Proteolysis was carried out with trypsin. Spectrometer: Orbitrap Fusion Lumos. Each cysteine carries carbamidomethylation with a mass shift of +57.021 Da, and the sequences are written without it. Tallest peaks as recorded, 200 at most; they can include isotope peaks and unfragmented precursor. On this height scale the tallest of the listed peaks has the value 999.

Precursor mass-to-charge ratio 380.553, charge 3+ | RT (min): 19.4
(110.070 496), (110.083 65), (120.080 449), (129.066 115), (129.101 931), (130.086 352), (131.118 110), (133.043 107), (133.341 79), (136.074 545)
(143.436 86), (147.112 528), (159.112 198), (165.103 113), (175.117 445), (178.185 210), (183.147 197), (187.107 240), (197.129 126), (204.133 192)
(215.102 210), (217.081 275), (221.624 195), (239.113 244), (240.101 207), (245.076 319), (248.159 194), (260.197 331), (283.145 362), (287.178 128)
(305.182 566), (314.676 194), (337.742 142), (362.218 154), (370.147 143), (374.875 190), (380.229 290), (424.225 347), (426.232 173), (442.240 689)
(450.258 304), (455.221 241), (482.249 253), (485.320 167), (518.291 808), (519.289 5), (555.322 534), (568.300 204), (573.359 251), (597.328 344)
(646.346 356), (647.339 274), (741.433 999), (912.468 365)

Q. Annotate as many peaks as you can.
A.
y1 +K 147.112
y2 +G 204.133
y3 +T 305.182
y4 +H 442.240
y4++ 221.624
y5 +L 555.322
y8 +DEL 912.468
y1-H2O 129.101
y1-NH3 130.086
y2-NH3 187.107
y4-H2O 424.225
b4-NH3 455.221
b5-NH3 568.300
prec-NH3+++ 374.875
immonium H 110.070

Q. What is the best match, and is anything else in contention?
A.
#1 KVDELLHTGK	0.99

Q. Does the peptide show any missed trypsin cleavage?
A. The number of missed sites is 1: after K1.

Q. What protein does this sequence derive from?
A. Small ribosomal subunit protein mS39 (Ptcd3, A1Z9A8), residues 403 to 412.